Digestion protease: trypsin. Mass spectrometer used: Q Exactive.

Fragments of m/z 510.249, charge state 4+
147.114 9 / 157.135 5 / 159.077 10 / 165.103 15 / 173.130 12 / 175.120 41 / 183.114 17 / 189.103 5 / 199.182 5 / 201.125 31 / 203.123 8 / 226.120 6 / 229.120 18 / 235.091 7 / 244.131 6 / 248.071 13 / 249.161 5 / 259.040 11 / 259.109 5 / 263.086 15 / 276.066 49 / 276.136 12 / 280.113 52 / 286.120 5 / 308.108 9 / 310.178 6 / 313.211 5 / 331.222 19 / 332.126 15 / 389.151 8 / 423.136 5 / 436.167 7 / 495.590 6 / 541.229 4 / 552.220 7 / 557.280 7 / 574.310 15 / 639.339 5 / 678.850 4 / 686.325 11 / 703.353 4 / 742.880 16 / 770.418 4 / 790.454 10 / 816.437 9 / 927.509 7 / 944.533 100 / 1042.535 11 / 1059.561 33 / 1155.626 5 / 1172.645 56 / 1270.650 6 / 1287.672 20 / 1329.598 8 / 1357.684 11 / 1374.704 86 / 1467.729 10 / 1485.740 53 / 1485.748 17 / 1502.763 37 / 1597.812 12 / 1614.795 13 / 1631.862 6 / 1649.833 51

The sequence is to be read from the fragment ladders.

Precursor m/z 510.249 at 4+ works out to 2036.967 Da neutral mass.

y series, read from the C-terminus, beginning at water plus a proton (19.018):
y1 175.120: +156.102 = R
y2 331.222: +156.102 = R
y4 574.310: +243.088 = possibly D + Q, or E + N, or G + W
y5 703.353: +129.043 = E
y6 816.437: +113.084 = L/I
y7 944.533: +128.096 = K
y8 1059.561: +115.028 = D
y9 1172.645: +113.084 = L/I
y10 1287.672: +115.027 = D
y11 1374.704: +87.032 = S
y12 1502.763: +128.059 = Q
y13 1649.833: +147.070 = F
Spacing between the final y ion and MH+: 388.14 = a stretch that the mass alone does not identify

Starting from a proton (1.007), the b series reads from the N-terminus:
b2 229.120: +228.113 = possibly D + L/I, or E + V, or M + P
b3 389.151: +160.031 = C(+57.02)

Partial sequence: <gap 228.113>C[Carbamidomethyl]FQSDLDKLE<gap 243.088>RR. Mass does not tell L from I, so L stands for either.

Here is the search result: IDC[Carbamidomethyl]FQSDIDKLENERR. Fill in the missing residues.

228.113 = ID (calculated 228.111)
243.088 = NE (calculated 243.086)
Its calculated mass is 2036.959 Da, and the precursor gives 2036.967.

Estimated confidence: 0.99
Peak assignments:
y7 944.533
y11 1374.704
y9 1172.645
y12-NH3 1485.740
internal-C[Carbamidomethyl]F-CO 280.113
y13 1649.833
internal-DC[Carbamidomethyl] 276.066
y1 175.120
y12 1502.763
y8 1059.561
a2 201.125
y10 1287.672
y2 331.222
b2 229.120
y12-H2O^2 742.880
y4 574.310
internal-DC[Carbamidomethyl]-CO 248.071
internal-FQ 276.136
y8-NH3 1042.535
y11-NH3 1357.684
y5-NH3 686.325
internal-C[Carbamidomethyl]F 308.108
y6 816.437
b3 389.151
y7-NH3 927.509
y4-NH3 557.280
internal-C[Carbamidomethyl]FQ 436.167
internal-DK 244.131
y10-NH3 1270.650
y9-NH3 1155.626
y2-H2O 313.211
internal-DC[Carbamidomethyl]F 423.136
y11-H2O^2 678.850
y5 703.353